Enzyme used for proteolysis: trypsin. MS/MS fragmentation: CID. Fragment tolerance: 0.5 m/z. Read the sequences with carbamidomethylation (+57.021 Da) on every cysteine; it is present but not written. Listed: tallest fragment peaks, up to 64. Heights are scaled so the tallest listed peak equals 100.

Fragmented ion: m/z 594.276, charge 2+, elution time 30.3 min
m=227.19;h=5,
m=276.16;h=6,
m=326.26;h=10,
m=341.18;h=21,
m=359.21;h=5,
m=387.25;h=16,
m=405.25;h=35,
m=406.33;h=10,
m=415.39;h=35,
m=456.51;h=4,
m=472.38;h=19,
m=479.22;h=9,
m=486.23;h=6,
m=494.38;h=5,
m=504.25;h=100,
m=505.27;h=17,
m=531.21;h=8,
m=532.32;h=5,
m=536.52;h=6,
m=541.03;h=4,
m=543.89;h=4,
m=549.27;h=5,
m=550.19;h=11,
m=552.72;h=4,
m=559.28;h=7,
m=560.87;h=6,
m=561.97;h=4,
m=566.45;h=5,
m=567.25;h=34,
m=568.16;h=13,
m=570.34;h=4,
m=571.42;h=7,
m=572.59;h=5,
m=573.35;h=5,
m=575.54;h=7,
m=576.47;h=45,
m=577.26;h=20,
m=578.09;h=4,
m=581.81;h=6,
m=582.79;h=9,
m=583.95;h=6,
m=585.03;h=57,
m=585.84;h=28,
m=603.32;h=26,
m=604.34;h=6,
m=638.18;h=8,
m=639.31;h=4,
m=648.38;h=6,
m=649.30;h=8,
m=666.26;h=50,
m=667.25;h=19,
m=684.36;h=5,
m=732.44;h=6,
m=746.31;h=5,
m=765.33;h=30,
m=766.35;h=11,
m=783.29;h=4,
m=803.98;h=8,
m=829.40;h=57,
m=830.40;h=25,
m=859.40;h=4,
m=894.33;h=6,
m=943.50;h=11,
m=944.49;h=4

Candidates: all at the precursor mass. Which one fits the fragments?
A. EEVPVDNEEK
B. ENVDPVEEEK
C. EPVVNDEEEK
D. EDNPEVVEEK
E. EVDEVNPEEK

Candidate D. Count the b and y ions that match: 5 for A, 5 for B, 6 for C, 14 for D and 4 for E.

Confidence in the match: 0.99
Identified fragments: {"b2-H2O": 227.19, "y2": 276.16, "b3-H2O": 341.18, "b3": 359.21, "y3-H2O": 387.25, "y3": 405.25, "y3 iso1": 406.33, "y7^2": 415.39, "y8^2": 472.38, "y4-H2O": 486.23, "y4": 504.25, "y4 iso1": 505.27, "b5-H2O": 567.25, "precursor-H2O^2": 585.03, "y5": 603.32, "y5 iso1": 604.34, "b6-H2O": 666.26, "b6": 684.36, "y6": 732.44, "b7-H2O": 765.33, "b7": 783.29, "y7": 829.40, "y7 iso1": 830.40, "b8-H2O": 894.33, "y8": 943.50, "y8 iso1": 944.49}